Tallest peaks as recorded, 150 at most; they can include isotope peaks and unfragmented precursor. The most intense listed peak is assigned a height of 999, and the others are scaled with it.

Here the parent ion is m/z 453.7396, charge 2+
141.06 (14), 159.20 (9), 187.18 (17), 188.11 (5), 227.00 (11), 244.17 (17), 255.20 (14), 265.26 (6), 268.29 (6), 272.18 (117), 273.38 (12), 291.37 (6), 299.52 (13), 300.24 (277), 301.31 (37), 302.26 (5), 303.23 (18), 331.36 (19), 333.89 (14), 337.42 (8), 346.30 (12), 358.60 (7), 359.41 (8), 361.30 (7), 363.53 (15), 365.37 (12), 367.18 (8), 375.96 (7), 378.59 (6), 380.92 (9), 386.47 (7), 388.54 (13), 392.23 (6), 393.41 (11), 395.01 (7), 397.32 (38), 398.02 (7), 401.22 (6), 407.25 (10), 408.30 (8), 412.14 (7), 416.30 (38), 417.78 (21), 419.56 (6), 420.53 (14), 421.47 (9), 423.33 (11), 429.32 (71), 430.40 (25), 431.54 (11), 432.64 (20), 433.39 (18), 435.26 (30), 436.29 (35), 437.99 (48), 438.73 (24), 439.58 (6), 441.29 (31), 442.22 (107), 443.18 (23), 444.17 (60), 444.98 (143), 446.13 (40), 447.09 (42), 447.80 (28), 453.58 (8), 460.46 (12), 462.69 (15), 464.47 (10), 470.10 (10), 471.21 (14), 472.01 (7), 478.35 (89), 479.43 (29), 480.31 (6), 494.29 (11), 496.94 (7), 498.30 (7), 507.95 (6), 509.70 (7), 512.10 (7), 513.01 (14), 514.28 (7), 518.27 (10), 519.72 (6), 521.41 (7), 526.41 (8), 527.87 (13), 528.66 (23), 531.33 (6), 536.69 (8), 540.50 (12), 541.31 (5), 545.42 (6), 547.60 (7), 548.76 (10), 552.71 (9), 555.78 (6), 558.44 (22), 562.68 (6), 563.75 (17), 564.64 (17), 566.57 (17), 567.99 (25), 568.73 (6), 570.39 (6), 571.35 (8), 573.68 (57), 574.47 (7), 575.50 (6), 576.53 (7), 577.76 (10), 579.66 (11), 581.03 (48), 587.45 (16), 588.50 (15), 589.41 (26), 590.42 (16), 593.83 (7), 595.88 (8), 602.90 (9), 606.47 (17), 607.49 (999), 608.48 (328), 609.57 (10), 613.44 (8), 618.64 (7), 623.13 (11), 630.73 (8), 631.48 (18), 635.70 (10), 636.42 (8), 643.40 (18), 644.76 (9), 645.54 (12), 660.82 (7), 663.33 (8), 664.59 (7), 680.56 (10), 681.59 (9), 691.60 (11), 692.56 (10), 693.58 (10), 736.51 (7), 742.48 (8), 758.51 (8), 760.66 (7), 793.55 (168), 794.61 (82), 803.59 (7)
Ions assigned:
  478.35 y(4)
  607.49 y(5) +E
  793.55 y(6) +W
  397.32 y(6)(2+)
  300.24 b(2) +LW
  429.32 b(3) +E
  589.41 y(5)-H2O
  558.44 b(4)-H2O
  272.18 a(2)
  444.98 p-H2O(2+)
  430.40 b(3)+i
  479.43 y(4)+i
  608.48 y(5)+i
  794.61 y(6)+i
Possible sequences: {"LWEFSPK": "98%"}
Calculated monoisotopic mass: 905.4647 Da
Precursor error: -0.1 ppm
Observed mass: 905.465 Da
Order not fixed by the main ion series: F4-K7

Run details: The sample was taken from Selaginella moellendorffii. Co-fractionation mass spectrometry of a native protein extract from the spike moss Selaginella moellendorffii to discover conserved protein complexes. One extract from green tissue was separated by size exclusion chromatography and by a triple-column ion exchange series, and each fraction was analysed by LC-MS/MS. The sample: run type: fraction series; material: green tissue; extract: native protein extract, size exclusion chromatography; fraction: SEC fraction 04. The proteins had been digested by trypsin. Instrument for these spectra: Orbitrap Fusion Lumos. The fragment scans are low resolution (about ±0.5 m/z).